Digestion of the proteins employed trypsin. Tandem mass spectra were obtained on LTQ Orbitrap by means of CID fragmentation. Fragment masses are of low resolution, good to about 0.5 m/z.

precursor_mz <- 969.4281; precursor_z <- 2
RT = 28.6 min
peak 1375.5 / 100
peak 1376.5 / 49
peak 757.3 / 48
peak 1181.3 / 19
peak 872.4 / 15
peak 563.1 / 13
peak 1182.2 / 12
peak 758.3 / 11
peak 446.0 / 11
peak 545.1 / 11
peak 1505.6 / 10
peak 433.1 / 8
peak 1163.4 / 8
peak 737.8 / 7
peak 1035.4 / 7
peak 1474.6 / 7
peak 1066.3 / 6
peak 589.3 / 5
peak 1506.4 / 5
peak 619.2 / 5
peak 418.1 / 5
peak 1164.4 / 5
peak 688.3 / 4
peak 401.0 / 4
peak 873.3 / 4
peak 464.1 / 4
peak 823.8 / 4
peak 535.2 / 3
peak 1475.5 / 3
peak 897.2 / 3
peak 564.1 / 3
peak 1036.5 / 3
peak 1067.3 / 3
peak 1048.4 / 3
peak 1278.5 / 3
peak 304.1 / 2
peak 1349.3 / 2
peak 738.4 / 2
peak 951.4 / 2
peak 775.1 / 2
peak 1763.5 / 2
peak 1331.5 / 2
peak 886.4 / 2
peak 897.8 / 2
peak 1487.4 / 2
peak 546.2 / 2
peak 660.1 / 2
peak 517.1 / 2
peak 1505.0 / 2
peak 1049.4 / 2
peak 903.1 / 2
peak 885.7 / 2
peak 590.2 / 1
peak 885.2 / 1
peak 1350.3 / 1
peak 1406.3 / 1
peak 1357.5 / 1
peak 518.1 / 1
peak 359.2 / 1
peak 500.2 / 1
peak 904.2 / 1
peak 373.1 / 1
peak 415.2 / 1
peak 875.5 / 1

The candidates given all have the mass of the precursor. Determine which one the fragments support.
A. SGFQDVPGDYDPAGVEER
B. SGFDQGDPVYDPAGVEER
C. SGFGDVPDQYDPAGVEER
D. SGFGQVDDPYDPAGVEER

C, peptide SGFGDVPDQYDPAGVEER. The number of matched b and y ions is 19 for A, 19 for B, 26 for C and 18 for D.

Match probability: 0.99
Ion assignments: 304.1 (y2), 433.1 (y3), 446.0 (b5-18), 464.1 (b5), 535.2 (a6), 545.1 (b6-18), 563.1 (b6), 564.1 (b6 M+1), 589.3 (y5), 590.2 (y5 M+1), 688.3 (y12(2+)), 737.8 (y13(2+)), 757.3 (y7), 758.3 (y7 M+1), 775.1 (b8), 823.8 (y15(2+)), 872.4 (y8), 873.3 (y8 M+1), 886.4 (b9-17), 897.8 (y16(2+)), 1035.4 (y9), 1036.5 (y9 M+1), 1048.4 (b10-18), 1066.3 (b10), 1067.3 (b10 M+1), 1181.3 (b11), 1182.2 (b11 M+1), 1331.5 (b13-18), 1349.3 (b13), 1350.3 (b13 M+1), 1357.5 (y12-18), 1375.5 (y12), 1376.5 (y12 M+1), 1474.6 (y13), 1475.5 (y13 M+1), 1505.6 (b15), 1506.4 (b15 M+1)